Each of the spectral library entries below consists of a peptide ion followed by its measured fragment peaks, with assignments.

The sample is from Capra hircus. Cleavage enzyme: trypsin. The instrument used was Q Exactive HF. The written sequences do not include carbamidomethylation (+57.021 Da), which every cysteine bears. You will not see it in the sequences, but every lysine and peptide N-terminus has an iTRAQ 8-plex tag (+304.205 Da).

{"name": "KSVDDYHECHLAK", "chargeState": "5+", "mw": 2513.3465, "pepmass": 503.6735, "peak_list": [[110.071,100,"imm H"],[577.334,37,"b5++"],[522.353,28,"y2"],[201.182,24],[323.219,23],[451.314,22,"y1"],[219.193,21],[153.108,19],[136.076,16,"imm Y"],[658.865,15,"b6++"],[205.190,12],[223.201,11],[203.183,9],[528.277,9,"b8+++"],[519.821,9,"b4++"],[463.734,9],[463.985,7],[305.210,6,"tag ion"],[145.100,6],[147.109,6],[581.625,6,"b9+++"],[350.137,6],[635.436,6,"y3"],[576.833,6],[221.194,6],[485.265,6,"b7+++"],[301.130,6,"int YH"],[791.914,6,"b8++"],[270.102,5,"int CH-CO"],[268.605,5],[617.980,5],[475.933,5],[427.140,5,"int HEC"],[727.395,5,"b7++"],[572.292,5],[644.867,4],[149.116,4],[849.459,4],[318.120,4],[713.397,4],[141.102,4],[157.097,4],[267.108,4,"int HE"],[831.450,4],[163.112,4],[165.117,3],[400.212,3,"y7+++"],[871.929,3,"b9++"],[139.086,3],[826.423,3],[430.169,3,"int YHE"],[298.097,3,"int CH"],[409.129,3,"int HEC-H2O"],[564.197,3,"int HECH"],[143.104,3],[157.134,3],[551.288,2],[143.106,2],[536.206,2],[386.751,2,"y4++"],[166.061,2],[599.818,2,"y7++"],[253.076,2],[304.169,2]]}
Estimated probability: 99%

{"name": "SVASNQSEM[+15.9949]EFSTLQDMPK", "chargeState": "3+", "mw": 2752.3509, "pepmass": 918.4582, "peak_list": [[548.368,100,"y2"],[491.310,42,"b2"],[277.085,40,"int EM[+15.9949]"],[562.347,39,"b3"],[1107.562,34,"b8"],[891.481,32,"b6"],[392.240,30,"b1"],[201.183,29],[451.316,27,"y1"],[763.424,26,"b5"],[203.184,26],[679.412,25,"y3"],[221.195,24],[305.210,23,"tag ion"],[259.075,22,"int EM[+15.9949]-H2O"],[147.109,22],[794.439,21,"y4"],[219.194,20],[649.378,20,"b4"],[205.191,19],[274.687,19,"y2++"],[480.755,17],[141.093,15],[227.430,15],[978.521,15,"b7"],[171.077,14],[374.227,14],[110.071,13],[905.479,13,"y5-NH3"],[631.370,13,"b4-H2O"],[473.299,13,"b2-H2O"],[138.055,13],[923.515,12],[139.087,12],[223.200,11],[619.283,11],[159.105,11],[102.055,10,"imm E"],[145.100,10],[171.504,10],[1320.614,9],[171.533,9],[198.084,9],[149.423,9],[627.807,8],[500.395,8],[167.081,8],[199.071,8],[269.696,8]]}
Estimated probability: 99%

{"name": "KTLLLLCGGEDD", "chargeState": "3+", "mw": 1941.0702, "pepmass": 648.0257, "peak_list": [[532.865,100,"b4++"],[476.323,79,"b3++"],[110.071,62],[589.406,38,"b5++"],[462.325,35],[419.779,34,"b2++"],[102.055,31,"imm E"],[249.072,28,"y2"],[134.045,28,"y1"],[201.181,26],[369.257,24,"b1++"],[219.192,23],[518.868,22],[410.778,20,"b2-H2O++"],[203.184,18],[221.194,17],[147.109,17],[305.209,16,"tag ion"],[133.043,16,"imm C(cam)"],[136.076,16],[145.101,15],[451.315,14],[275.082,14,"int CGG"],[231.062,12,"y2-H2O"],[404.279,12],[933.533,12],[187.072,11],[141.093,11],[205.190,11],[153.108,10],[418.293,10],[434.253,10],[244.093,10,"int GGE"],[218.060,10],[575.409,10],[467.317,10,"b3-H2O++"],[189.051,9],[457.298,9],[214.034,9],[163.111,8],[1064.720,8,"b4"],[175.120,8],[935.521,7],[662.330,7],[227.067,7],[536.804,7],[197.129,7],[547.334,7],[397.768,7],[159.105,7],[159.077,7],[101.071,7],[141.104,6],[405.780,6],[508.331,6],[576.362,6],[1177.830,6],[130.051,6],[227.102,6],[454.311,6],[139.087,6],[720.422,6],[159.091,6],[127.050,6]]}
Estimated probability: 99%

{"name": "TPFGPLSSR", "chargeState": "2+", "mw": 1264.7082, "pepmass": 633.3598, "peak_list": [[860.463,100,"y8"],[961.509,41],[388.245,36],[362.227,24],[616.344,24,"y6"],[917.484,23],[175.119,18,"y1"],[406.256,16,"b1"],[763.405,15,"y7"],[201.183,14],[147.109,14],[203.183,13],[599.319,13,"y6-NH3"],[843.440,13,"y8-NH3"],[110.071,13],[145.101,10],[559.320,10,"y5"],[302.150,10,"int PFG"],[141.092,10],[1123.620,9],[707.394,9,"b4"],[1119.604,8],[219.192,8],[624.346,8,"p-H2O++"],[943.509,7],[158.093,7,"y1-NH3"],[484.289,7],[542.296,7,"y5-NH3"],[842.457,7,"y8-H2O"],[305.210,7],[332.158,7,"y3-NH3"],[1101.592,7],[205.191,7],[155.082,6,"int GP"],[217.134,6],[349.185,6,"y3"],[183.149,6,"int PL-CO"],[112.087,6,"imm R-NH3"],[1105.595,5],[221.195,5],[1117.604,5],[262.152,5,"y2"],[355.199,5,"int GPLS"],[149.117,5],[159.104,5],[581.307,5],[404.276,4],[304.224,4],[323.218,4],[245.128,4,"y2-NH3"],[378.261,4,"a1"],[163.112,4],[475.310,4,"a2"],[512.284,4,"int PFGPL"],[944.500,4],[830.454,4],[223.202,4],[127.087,4,"int GP-CO"],[143.102,4],[257.132,4],[211.145,4,"int PL"],[298.179,3,"int PLS"],[139.087,3],[268.166,3,"int GPL"]]}
Estimated probability: 99%

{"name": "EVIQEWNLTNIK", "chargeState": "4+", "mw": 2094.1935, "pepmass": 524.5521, "peak_list": [[434.251,100,"b1"],[533.319,78,"b2"],[451.314,62,"y1"],[159.091,48,"imm W"],[646.404,25,"b3"],[130.065,20],[201.181,17],[903.506,16,"b5"],[505.323,16,"a2"],[219.192,15],[101.071,14,"imm Q"],[774.462,14,"b4"],[153.107,14],[203.183,13],[200.140,12,"int NL-CO"],[147.109,11],[284.103,10],[258.109,10,"int QE"],[678.446,10,"y3"],[564.401,10,"y2"],[301.130,9,"int WN"],[221.194,9],[305.208,9],[145.101,8],[102.055,7,"imm E"],[298.119,6],[779.490,6,"y4"],[205.191,6],[406.256,6,"a1"],[141.093,5],[242.151,5,"int IQ"],[270.125,5],[241.083,5],[216.099,5,"int TN"],[240.099,5,"int QE-H2O"],[228.135,4,"int NL"],[223.201,4],[187.087,4],[230.115,4,"int QE-CO"],[618.414,4,"a3"],[149.117,4],[311.171,4],[183.113,4],[170.060,4],[141.103,4],[143.105,4],[143.107,4],[412.161,3,"int EWN-H2O"],[875.518,3],[323.706,3],[130.086,3],[139.086,3],[540.215,3],[532.324,3],[654.290,3],[288.135,3],[430.173,3,"int EWN"],[212.103,3],[129.066,3],[157.060,3],[661.415,3,"y3-NH3"],[163.111,3],[185.165,3],[480.223,3]]}
Estimated probability: 99%